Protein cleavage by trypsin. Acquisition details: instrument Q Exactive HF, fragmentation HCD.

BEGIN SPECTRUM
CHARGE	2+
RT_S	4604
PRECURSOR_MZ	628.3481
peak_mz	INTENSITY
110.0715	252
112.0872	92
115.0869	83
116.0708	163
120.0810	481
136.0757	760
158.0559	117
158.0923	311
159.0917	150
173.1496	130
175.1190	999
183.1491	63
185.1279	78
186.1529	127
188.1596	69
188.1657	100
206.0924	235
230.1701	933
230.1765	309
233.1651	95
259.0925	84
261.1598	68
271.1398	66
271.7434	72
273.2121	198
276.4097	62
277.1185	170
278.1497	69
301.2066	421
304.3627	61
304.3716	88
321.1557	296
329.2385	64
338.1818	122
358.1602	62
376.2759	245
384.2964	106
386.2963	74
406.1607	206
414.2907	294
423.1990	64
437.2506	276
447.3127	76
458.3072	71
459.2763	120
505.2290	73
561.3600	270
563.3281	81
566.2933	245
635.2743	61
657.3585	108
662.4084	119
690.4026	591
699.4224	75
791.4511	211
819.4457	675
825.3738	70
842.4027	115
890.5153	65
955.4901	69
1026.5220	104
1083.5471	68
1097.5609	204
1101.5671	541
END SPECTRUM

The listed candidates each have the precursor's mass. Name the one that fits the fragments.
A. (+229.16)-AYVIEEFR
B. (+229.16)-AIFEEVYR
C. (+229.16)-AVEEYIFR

Choice B, (+229.16)-AIFEEVYR.

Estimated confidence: secure, 99%
Peak assignments: [(112.0872, "imm(R-NH3)"), (120.0810, "imm(F)"), (136.0757, "imm(Y)"), (158.0923, "y1-NH3"), (175.1190, "y1"), (230.1701, "cleaved tag"), (233.1651, "int IF-CO"), (259.0925, "int EE"), (261.1598, "int IF"), (273.2121, "a1"), (277.1185, "int FE"), (301.2066, "b1"), (321.1557, "y2-NH3"), (338.1818, "y2"), (358.1602, "int EEV"), (386.2963, "a2"), (406.1607, "int FEE"), (414.2907, "b2"), (437.2506, "y3"), (505.2290, "int FEEV"), (561.3600, "b3"), (566.2933, "y4"), (662.4084, "a4"), (690.4026, "b4"), (791.4511, "a5"), (819.4457, "b5"), (825.3738, "y6-NH3"), (842.4027, "y6"), (955.4901, "y7")]